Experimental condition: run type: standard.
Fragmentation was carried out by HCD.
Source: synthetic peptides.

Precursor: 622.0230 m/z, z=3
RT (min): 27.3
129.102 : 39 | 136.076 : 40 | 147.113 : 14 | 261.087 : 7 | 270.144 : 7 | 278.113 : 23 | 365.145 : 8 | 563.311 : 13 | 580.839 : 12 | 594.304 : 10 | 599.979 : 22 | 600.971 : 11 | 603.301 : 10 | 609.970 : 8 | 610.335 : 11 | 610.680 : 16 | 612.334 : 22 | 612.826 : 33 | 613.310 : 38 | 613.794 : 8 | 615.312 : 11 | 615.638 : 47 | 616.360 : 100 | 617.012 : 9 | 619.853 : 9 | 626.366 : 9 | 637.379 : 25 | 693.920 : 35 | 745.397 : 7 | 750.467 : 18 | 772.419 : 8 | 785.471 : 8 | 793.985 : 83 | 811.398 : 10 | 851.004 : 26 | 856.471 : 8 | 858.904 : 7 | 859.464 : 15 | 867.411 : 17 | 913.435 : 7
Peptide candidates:
- YNSLLLRHQIIHTGAK (prob. 99%)
Molecular formula: C84H138N26O22 | Monoisotopic mass: 1863.0479 Da | Error: -0.4 ppm | Share of listed intensity explained: 47% | Stretches of unproven order: R7-Q9, I11-A15
Marked peaks: {"147.113": "y1", "626.366": "y6", "580.839": "y10^2", "637.379": "y11^2", "693.920": "y12^2", "750.467": "y13^2", "793.985": "y14^2", "851.004": "y15^2", "278.113": "b2", "365.145": "b3", "563.311": "b9^2", "619.853": "b10^2", "859.464": "b15^2", "129.102": "y1-H2O", "785.471": "y14-NH3^2", "261.087": "b2-NH3", "136.076": "immonium Y"}